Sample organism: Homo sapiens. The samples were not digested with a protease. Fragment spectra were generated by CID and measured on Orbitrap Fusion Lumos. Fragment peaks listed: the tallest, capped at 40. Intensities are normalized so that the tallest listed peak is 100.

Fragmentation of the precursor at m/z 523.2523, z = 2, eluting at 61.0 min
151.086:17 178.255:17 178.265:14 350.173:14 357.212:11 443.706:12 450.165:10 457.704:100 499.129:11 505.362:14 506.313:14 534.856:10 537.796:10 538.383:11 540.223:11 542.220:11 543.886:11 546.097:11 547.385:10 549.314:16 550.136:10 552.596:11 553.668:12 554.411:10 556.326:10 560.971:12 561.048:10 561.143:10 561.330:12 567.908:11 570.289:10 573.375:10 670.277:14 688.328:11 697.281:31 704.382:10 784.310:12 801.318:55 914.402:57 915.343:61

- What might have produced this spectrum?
  DPNNTQMIL
Probability correct: 0.98

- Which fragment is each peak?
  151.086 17 ?
178.255 17 ?
178.265 14 ?
350.173 14 ?
357.212 11 ?
443.706 12 ?
450.165 10 ?
457.704 100 ?
499.129 11 ?
505.362 14 ?
506.313 14 ?
534.856 10 ?
537.796 10 ?
538.383 11 ?
540.223 11 ?
542.220 11 b5
543.886 11 ?
546.097 11 ?
547.385 10 ?
549.314 16 ?
550.136 10 ?
552.596 11 ?
553.668 12 ?
554.411 10 ?
556.326 10 ?
560.971 12 ?
561.048 10 ?
561.143 10 ?
561.330 12 ?
567.908 11 ?
570.289 10 ?
573.375 10 ?
670.277 14 b6
688.328 11 ?
697.281 31 ?
704.382 10 ?
784.310 12 ?
801.318 55 b7
914.402 57 b8
915.343 61 ?